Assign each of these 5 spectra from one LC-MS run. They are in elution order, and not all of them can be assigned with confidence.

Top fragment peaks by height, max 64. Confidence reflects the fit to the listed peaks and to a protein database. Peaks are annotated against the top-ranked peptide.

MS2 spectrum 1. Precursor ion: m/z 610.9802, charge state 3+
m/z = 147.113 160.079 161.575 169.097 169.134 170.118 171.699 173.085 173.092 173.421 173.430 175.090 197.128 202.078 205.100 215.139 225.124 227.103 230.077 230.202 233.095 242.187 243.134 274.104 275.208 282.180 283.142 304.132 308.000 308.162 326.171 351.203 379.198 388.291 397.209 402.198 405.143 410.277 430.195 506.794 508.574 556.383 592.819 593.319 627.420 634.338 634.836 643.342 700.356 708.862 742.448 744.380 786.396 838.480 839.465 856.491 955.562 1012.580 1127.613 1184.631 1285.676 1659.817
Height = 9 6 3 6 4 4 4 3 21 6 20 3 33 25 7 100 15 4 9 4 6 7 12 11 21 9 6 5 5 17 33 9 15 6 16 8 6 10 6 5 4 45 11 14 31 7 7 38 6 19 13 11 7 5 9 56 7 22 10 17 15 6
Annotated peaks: 147.113 -> y(1), 169.097 -> int. AP, 173.092 -> int. TA, 205.100 -> int. MT-CO, 215.139 -> a(2), 225.124 -> b(2)-H2O, 230.077 -> int. ND, 233.095 -> int. MT, 242.187 -> int. LK, 243.134 -> b(2), 274.104 -> int. TGD, 275.208 -> y(2), 282.180 -> int. PAL, 304.132 -> int. TAM, 326.171 -> b(3)-H2O, 388.291 -> y(3), 397.209 -> b(4)-H2O, 405.143 -> int. MTGD, 410.277 -> int. PALK, 506.794 -> y(10)^2, 556.383 -> y(5), 592.819 -> y(12)^2, 593.319 -> y(12)^2 M+1, 627.420 -> y(6), 634.338 -> y(13)-H2O^2, 634.836 -> y(13)-H2O^2 M+1, 643.342 -> y(13)^2, 700.356 -> y(14)-NH3^2, 708.862 -> y(14)^2, 742.448 -> y(7), 744.380 -> y(15)^2, 786.396 -> y(16)-NH3^2, 838.480 -> y(8)-H2O, 839.465 -> y(8)-NH3, 856.491 -> y(8), 955.562 -> y(9), 1012.580 -> y(10), 1127.613 -> y(11), 1184.631 -> y(12), 1285.676 -> y(13)
Hits: {"EITAMTGDGVNDAPALKK": 0.99}

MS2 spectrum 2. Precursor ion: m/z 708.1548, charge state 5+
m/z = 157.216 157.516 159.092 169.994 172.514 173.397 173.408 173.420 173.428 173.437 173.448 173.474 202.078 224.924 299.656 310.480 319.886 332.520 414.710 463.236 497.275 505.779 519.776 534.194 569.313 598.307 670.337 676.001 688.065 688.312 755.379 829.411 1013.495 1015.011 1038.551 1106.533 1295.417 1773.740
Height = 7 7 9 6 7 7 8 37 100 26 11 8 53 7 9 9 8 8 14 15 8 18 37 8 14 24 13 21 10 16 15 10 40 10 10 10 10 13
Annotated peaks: 159.092 -> imm(W), 299.656 -> y(5)^2, 414.710 -> b(7)^2, 463.236 -> b(8)^2, 519.776 -> b(9)^2, 569.313 -> b(10)^2, 598.307 -> y(5), 670.337 -> b(5), 676.001 -> y(18)^3, 755.379 -> b(13)^2, 1013.495 -> y(18)^2, 1038.551 -> b(9), 1106.533 -> y(20)^2
Hits: {"RVNYHTGPIVWGEPGTN(+0.98)GQHAFYQLIHQGTR selected as M+2": 0.80, "RVNYHTGPIVWGEPGTNGQ(+0.98)HAFYQLIHQGTR selected as M+2": 0.05}

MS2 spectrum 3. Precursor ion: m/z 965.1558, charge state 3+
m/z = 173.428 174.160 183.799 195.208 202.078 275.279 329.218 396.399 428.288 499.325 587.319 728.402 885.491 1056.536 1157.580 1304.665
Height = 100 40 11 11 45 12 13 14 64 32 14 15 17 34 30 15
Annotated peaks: 329.218 -> b(3), 428.288 -> b(4), 499.325 -> y(5), 587.319 -> b(11)^2, 728.402 -> y(7), 1056.536 -> y(11), 1157.580 -> y(12)
Hits: {"SKIVGFLQGQDEITAM(+15.99)TGDGVNDAPALK selected as M+2": 0.90}
Protein match: Calcium-transporting ATPase (atp2a1l, A0A1S3NFL1)

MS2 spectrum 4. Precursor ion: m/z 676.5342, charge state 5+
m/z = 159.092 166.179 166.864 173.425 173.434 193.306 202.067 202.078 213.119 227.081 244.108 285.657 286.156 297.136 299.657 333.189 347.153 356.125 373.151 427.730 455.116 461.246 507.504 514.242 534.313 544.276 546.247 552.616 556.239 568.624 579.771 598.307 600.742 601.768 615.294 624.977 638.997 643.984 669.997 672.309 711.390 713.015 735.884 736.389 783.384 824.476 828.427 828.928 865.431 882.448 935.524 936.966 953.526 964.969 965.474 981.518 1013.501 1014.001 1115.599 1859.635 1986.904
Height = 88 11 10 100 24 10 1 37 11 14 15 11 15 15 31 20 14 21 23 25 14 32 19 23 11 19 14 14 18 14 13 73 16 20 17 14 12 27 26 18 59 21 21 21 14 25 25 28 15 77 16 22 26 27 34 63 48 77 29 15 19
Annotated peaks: 159.092 -> imm(W), 244.108 -> int. WG, 286.156 -> int. VW, 299.657 -> y(5)^2, 333.189 -> y(3), 373.151 -> int. WGE, 461.246 -> y(4), 514.242 -> b(4), 552.616 -> y(14)^3, 556.239 -> int. PGTN(+0.98)GQ, 598.307 -> y(5), 615.294 -> b(5), 672.309 -> b(6), 711.390 -> y(6), 735.884 -> y(12)^2, 736.389 -> y(12)^2 M+1, 824.476 -> y(7), 828.427 -> y(14)^2, 828.928 -> y(14)^2 M+1, 882.448 -> b(8), 953.526 -> a(9), 964.969 -> y(17)^2, 965.474 -> y(17)^2 M+1, 981.518 -> b(9), 1013.501 -> y(18)^2, 1014.001 -> y(18)^2 M+1, 1115.599 -> y(9)
Hits: {"VNYHTGPIVWGEPGTN(+0.98)GQHAFYQLIHQGTR": 0.98}

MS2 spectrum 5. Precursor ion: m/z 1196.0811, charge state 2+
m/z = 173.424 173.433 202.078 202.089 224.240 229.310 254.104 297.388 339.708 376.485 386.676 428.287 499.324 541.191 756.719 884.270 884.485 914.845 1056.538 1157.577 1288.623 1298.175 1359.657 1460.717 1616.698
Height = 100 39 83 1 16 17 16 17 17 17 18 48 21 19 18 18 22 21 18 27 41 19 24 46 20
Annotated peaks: 428.287 -> y(4), 499.324 -> y(5), 884.485 -> y(9), 1056.538 -> y(11), 1157.577 -> y(12), 1288.623 -> y(13), 1359.657 -> y(14), 1460.717 -> y(15)
Hits: {"FLQGQDEITAMTGDGVNDAPALK": 0.90}
Protein match: Calcium-transporting ATPase (atp2a1l, A0A1S3NFL1)

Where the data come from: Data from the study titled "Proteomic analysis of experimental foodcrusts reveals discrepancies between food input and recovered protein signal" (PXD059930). Salmon, beef fat and beetroot were mixed in 20% steps (21 mixtures), cooked repeatedly in ceramic vessels and the charred foodcrust was sampled after the 1st, 5th and 9th cooking and after 52 days of burial. Proteomics tested how well the recovered proteins reflect the food input. This deposit holds a few food reference runs and a foodcrust run. Proteins were digested with trypsin. The instrument in this experiment was Orbitrap Fusion; ions were fragmented by HCD.